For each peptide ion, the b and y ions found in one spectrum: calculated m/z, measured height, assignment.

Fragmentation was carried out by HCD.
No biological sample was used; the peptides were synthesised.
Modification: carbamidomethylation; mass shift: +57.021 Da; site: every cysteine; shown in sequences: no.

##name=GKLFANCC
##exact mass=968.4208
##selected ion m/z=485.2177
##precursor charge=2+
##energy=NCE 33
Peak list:
1. 339.079:100 = y2+
2. 179.048:87 = y1+
3. 186.124:54 = b2+
4. 299.208:32 = b3+
5. 446.276:30 = b4+
6. 517.313:22 = b5+
7. 453.122:18 = y3+
8. 631.356:10 = b6+
9. 524.159:5 = y4+
10. 791.387:4 = b7+
11. 671.228:2 = y5+
//

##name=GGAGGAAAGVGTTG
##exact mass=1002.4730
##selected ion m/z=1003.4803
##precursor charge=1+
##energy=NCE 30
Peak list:
1. 442.204:100 = b7+
2. 669.331:84 = b10+
3. 570.263:83 = b9+
4. 513.242:79 = b8+
5. 371.167:56 = b6+
6. 562.283:54 = y7+
7. 491.246:38 = y6+
8. 633.320:26 = y8+
9. 726.353:20 = b11+
10. 300.130:17 = b5+
11. 434.225:16 = y5+
12. 335.156:15 = y4+
13. 177.087:13 = y2+
14. 827.401:12 = b12+
15. 243.109:11 = b4+
16. 186.087:10 = b3+
17. 278.135:10 = y3+
18. 928.448:4 = b13+
19. 818.400:3 = y11+
20. 704.357:2 = y9+
21. 761.379:2 = y10+
//

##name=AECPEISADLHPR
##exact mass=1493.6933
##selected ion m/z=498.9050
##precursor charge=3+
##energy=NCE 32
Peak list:
1. 795.411:100 = y7+
2. 272.172:73 = y2+
3. 567.799:63 = y10++
4. 908.495:56 = y8+
5. 201.087:49 = b2+
6. 522.315:45 = y4+
7. 409.231:31 = y3+
8. 708.379:30 = y6+
9. 361.118:28 = b3+
10. 637.342:28 = y5+
11. 398.209:25 = y7++
12. 261.661:23 = y4++
13. 1037.537:22 = y9+
14. 454.751:16 = y8++
15. 647.814:15 = y11++
16. 175.119:14 = y1+
17. 205.119:10 = y3++
18. 519.272:9 = y9++
19. 354.693:5 = y6++
20. 319.174:4 = y5++
21. 587.213:3 = b5+
22. 1134.590:2 = y10+
23. 700.297:1 = b6+
//